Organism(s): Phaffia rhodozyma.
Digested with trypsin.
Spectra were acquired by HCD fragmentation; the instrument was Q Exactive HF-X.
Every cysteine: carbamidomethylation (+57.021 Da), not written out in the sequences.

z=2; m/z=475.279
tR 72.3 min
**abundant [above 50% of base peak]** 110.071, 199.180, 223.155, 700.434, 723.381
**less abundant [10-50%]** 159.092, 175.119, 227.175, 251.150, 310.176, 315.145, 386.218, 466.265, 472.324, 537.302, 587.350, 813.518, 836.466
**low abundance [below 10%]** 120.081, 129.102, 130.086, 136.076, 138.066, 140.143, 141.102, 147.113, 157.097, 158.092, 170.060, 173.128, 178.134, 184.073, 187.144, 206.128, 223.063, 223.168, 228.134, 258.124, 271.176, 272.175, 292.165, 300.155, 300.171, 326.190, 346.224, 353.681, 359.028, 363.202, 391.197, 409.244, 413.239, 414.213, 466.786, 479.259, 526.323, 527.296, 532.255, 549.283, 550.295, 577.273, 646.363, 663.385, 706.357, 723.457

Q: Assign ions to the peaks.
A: y1 147.113 | y2 310.176 | y3 409.244 | y4 466.265 | y5 537.302 | y6 723.381 | y7 836.466 | b2 227.175 | y1-H2O 129.102 | y1-NH3 130.086 | y2-H2O 292.165 | y6-NH3 706.357 | y6-NH3(2+) 353.681 | a2 199.180 | int AGV 228.134 | int WAG 315.145 | int AGVY 391.197 | int WAGV 414.213 | Imm-Y 136.076 | Imm-W 159.092

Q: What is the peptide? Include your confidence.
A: IIWAGVYK - 99%
Probable co-eluting peptide: HILDALLR/2 at m/z 475.79, with y1 175.119 | b2 251.150 | y4 472.324 | b4 479.259 | b5 550.295 | y5 587.350 | b6 663.385 | y6 700.434 | y7 813.518